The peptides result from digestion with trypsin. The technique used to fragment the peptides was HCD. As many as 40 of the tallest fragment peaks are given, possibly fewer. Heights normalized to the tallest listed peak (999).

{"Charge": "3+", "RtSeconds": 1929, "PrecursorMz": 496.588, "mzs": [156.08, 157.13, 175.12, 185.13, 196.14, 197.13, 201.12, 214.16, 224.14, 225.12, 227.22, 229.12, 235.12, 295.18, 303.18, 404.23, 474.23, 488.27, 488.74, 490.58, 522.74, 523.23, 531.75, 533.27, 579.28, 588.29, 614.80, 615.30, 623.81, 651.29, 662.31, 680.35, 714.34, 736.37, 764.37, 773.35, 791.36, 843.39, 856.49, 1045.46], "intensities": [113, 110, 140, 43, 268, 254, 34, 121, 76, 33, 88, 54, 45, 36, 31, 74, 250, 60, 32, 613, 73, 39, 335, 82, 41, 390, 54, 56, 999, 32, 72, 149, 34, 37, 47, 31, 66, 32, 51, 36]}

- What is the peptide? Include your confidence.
  QLALDREEETQR
P(correct): 99%
Other possibilities: none close

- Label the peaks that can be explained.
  {"internal LA-CO": 157.13, "y1": 175.12, "internal LA": 185.13, "internal LD-CO": 201.12, "a2": 214.16, "b2-H2O": 224.14, "b2-NH3": 225.12, "internal LD": 229.12, "b3-H2O": 295.18, "y2": 303.18, "y3": 404.23, "y7(2+)": 474.23, "parent-H2O(3+)": 490.58, "y8-H2O(2+)": 522.74, "y8-NH3(2+)": 523.23, "y8(2+)": 531.75, "y4": 533.27, "y9-H2O(2+)": 579.28, "y9(2+)": 588.29, "y10-H2O(2+)": 614.80, "y10-H2O(2+) iso1": 615.30, "y10(2+)": 623.81, "y5": 662.31, "y11(2+)": 680.35, "y6-H2O": 773.35, "y6": 791.36, "y8-NH3": 1045.46}

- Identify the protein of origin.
  Unconventional myosin-VI (myo6b, A0A8M1N1X8), residues 990 to 1001.

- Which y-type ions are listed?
  y1, y2, y3, y4, y5, y6, y7, y8, y9, y10 and y11.

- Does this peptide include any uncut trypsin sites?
  Cleavage was missed after R6, for a total of 1.

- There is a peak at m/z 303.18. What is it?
  m/z 303.18 is due to y2, that is, the last 2 residues (QR), charge 1+.